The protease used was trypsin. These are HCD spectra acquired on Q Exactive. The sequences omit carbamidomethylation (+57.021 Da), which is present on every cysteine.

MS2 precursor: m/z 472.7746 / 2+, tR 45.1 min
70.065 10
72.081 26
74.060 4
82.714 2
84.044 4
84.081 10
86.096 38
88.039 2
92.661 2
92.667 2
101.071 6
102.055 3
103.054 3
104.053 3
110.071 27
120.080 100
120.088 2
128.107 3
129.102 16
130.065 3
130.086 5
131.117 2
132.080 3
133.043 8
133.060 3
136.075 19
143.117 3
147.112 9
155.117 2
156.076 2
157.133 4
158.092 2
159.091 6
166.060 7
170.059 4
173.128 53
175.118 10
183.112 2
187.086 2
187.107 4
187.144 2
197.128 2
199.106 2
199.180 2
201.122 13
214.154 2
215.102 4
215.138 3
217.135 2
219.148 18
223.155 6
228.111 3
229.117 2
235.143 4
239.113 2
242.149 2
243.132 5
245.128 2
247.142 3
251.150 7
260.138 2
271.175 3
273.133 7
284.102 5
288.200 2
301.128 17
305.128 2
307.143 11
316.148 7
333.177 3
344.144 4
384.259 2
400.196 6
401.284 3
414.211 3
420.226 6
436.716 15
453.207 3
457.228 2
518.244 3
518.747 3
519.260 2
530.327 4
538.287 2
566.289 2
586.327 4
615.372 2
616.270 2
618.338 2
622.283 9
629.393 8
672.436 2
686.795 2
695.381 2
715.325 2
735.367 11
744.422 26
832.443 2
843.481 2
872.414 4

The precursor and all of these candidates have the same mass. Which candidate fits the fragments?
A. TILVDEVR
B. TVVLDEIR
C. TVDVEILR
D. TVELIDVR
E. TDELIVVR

C fits best.

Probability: 0.99
Assignments:
175.118 → y1
288.200 → y2
401.284 → y3
530.327 → y4
629.393 → y5
744.422 → y6
843.481 → y7
201.122 → b2
316.148 → b3
158.092 → y1-NH3
271.175 → y2-NH3
384.259 → y3-NH3
183.112 → b2-H2O
74.060 → a1
173.128 → a2
344.144 → int(DVE)
457.228 → int(DVEI)
72.081 → imm V
84.044 → imm E-H2O
86.096 → imm L/I
88.039 → imm D
102.055 → imm E